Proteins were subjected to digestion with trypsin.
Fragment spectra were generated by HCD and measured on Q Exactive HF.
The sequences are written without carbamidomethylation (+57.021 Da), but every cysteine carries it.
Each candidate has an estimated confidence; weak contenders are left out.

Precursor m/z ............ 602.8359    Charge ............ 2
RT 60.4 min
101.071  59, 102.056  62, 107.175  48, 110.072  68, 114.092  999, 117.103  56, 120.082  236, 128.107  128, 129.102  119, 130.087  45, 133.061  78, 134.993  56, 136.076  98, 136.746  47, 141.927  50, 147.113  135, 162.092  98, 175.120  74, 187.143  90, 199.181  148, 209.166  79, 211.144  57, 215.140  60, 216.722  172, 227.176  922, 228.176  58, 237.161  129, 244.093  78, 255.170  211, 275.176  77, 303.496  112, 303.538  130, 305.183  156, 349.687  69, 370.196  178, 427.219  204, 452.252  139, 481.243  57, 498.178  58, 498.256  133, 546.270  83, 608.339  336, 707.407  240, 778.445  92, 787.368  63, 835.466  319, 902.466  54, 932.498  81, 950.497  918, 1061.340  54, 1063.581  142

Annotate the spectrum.
a1 = 114.092, immonium F = 120.082, y1-H2O = 129.102, y1-NH3 = 130.087, y1 = 147.113, a2 = 227.176, b2-H2O = 237.161, int. DGA = 244.093, b2 = 255.170, y3 = 305.183, b3 = 370.196, b4 = 427.219, y4 = 452.252, b5 = 498.256, y6 = 608.339, y7 = 707.407, y8 = 778.445, y9 = 835.466, y10 = 950.497, y11 = 1063.581

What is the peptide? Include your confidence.
- [+42.0106]-VLDGAVGVFSAK (fairly high, 85%)